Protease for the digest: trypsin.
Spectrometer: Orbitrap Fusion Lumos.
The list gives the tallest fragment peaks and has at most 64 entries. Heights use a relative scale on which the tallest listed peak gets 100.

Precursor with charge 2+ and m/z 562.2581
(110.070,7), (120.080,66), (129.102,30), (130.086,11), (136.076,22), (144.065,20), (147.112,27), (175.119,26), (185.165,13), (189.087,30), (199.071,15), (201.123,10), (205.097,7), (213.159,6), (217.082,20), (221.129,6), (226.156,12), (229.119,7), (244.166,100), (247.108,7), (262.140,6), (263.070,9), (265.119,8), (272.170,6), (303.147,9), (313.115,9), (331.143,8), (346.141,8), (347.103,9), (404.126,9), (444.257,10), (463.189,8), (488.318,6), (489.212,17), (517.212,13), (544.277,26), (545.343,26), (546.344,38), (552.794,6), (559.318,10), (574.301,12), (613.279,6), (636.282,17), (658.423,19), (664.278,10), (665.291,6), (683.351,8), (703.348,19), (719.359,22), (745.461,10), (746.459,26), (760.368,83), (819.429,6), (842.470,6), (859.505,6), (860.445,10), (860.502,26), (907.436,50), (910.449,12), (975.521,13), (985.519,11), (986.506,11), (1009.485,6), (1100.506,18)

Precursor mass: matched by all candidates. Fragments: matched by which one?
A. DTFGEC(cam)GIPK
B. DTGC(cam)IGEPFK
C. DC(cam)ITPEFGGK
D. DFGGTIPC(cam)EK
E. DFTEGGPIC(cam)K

Option A.

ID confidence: 99%
What each peak is: imm F = 120.080, y1-H2O = 129.102, y1-NH3 = 130.086, y1 = 147.112, a2 = 189.087, b2-H2O = 199.071, internal-FG = 205.097, b2 = 217.082, y2-H2O = 226.156, y2 = 244.166, internal-C(cam)GI = 331.143, b3-H2O = 346.141, internal-GEC(cam) = 347.103, internal-GEC(cam)G = 404.126, y5 = 574.301, y6 = 703.348, y7 = 760.368, y8 = 907.436